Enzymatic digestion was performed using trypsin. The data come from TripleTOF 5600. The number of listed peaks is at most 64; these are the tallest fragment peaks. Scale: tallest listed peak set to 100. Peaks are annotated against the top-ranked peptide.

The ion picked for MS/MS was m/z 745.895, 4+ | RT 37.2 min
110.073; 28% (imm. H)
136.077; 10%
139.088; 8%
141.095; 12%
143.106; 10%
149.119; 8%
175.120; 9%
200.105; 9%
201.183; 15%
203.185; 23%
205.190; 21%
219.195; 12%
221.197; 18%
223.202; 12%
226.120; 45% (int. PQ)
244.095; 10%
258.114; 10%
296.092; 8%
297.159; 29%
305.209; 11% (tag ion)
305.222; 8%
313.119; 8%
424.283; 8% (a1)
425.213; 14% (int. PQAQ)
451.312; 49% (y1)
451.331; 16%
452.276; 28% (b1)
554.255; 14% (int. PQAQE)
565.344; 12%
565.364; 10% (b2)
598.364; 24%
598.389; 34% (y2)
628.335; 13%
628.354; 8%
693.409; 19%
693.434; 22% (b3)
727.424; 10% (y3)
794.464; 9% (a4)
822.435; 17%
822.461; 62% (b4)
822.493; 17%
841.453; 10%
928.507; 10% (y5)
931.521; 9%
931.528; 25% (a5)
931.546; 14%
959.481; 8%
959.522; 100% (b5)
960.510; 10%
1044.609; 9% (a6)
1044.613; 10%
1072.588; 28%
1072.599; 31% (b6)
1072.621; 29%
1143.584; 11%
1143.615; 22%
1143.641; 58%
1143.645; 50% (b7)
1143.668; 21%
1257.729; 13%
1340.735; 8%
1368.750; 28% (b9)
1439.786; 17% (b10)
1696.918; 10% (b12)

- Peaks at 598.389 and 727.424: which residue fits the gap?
  The spacing comes out at 129.035. That corresponds to glutamate (E), residue mass 129.043.

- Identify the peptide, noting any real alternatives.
  [iTRAQ8plex]-FLQEHLAPQAQEIDQSNEFK[iTRAQ8plex] (0.99)